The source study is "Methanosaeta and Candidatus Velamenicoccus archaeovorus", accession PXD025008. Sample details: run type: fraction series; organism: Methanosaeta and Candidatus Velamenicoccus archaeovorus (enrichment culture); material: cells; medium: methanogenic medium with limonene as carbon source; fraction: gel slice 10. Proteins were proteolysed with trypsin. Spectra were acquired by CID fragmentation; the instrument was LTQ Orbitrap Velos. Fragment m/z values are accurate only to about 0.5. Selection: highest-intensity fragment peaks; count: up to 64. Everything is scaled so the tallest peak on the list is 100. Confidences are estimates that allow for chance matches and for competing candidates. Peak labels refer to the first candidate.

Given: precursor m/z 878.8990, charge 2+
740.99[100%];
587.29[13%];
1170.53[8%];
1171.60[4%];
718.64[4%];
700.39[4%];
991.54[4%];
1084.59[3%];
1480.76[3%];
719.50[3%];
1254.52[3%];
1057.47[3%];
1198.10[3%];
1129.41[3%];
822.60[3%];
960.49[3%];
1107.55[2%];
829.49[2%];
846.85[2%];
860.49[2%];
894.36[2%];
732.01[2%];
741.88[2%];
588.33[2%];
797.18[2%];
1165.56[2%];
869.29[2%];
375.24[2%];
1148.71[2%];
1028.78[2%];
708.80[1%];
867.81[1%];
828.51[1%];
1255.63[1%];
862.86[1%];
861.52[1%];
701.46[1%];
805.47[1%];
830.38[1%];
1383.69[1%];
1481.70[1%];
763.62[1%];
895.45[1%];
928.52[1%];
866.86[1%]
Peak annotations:
mz,ion
375.24,y3
587.29,y5
700.39,y6
829.49,y7
960.49,y8
1107.55,y9
1254.52,y10
1480.76,y12
740.99,y12++
822.60,y13++
1057.47,b8
1170.53,b9
588.33,y5 M+1
701.46,y6 M+1
830.38,y7 M+1
1171.60,b9 M+1
1255.63,y10 M+1
1481.70,y12 M+1
Candidate: LYPEFM[Oxidation]MELPDAER
Confidence: probable
Competing matches: nothing close
Modified residues: oxidation on M6
Chemical formula: C78H117N17O25S2
Theoretical neutral mass: 1755.7848 Da
Error: -0.8 ppm
Matched intensity: 75%
Bonds covered: 9 of 13
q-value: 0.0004
Neutral mass: 1755.783 Da